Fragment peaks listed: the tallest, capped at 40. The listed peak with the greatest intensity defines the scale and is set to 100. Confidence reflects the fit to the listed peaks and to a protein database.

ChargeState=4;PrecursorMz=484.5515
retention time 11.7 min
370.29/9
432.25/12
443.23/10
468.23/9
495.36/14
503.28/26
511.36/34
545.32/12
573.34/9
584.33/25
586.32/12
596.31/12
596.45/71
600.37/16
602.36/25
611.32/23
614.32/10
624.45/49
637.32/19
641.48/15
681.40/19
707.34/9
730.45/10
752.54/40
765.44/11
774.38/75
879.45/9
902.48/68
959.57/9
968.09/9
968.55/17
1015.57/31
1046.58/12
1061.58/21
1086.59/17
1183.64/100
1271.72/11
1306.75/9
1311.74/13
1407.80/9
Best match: RKLILKPAIKYTRPTH (very strong)
Mods: none; Elemental formula: C90H155N27O20; Calculated mass: 1934.1942 Da; Precursor error: -8.9 ppm; Bond coverage: 8 of 15; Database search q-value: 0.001; Protein match: Microtubule-associated protein 2 (Map2, P15146); Location: 1490-1505; Organism: Rattus norvegicus; Observed mass: 1934.177 Da; Residues the ladder does not order: R1-I4, T12-H16
Explained peaks: {"y5": 611.32, "y6": 774.38, "y7": 902.48, "y8": 1015.57, "y9": 1086.59, "y10": 1183.64, "y11": 1311.74, "b4": 511.36, "b5": 624.45, "b6": 752.54, "y7-NH3++": 443.23, "y12-NH3": 1407.80, "a3": 370.29, "a5": 596.45, "prec++": 968.09, "int PAIKY": 573.34}

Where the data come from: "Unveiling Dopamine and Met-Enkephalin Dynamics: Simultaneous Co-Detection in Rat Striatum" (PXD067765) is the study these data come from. The sample analysed here came from Rattus norvegicus. Fast-scan cyclic voltammetry at carbon microelectrodes was used to co-detect dopamine and met-enkephalin release in rat striatal slices under electrical stimulation of varying parameters. Peptides released from slices were captured on C18 microbeads and analysed by mass spectrometry to validate the enkephalin signals. Sample details: material: striatal slice releasate; extract: C18 microbead capture. Was there a digestion step? No, the peptides were measured without protease treatment. The data come from timsTOF Pro 2.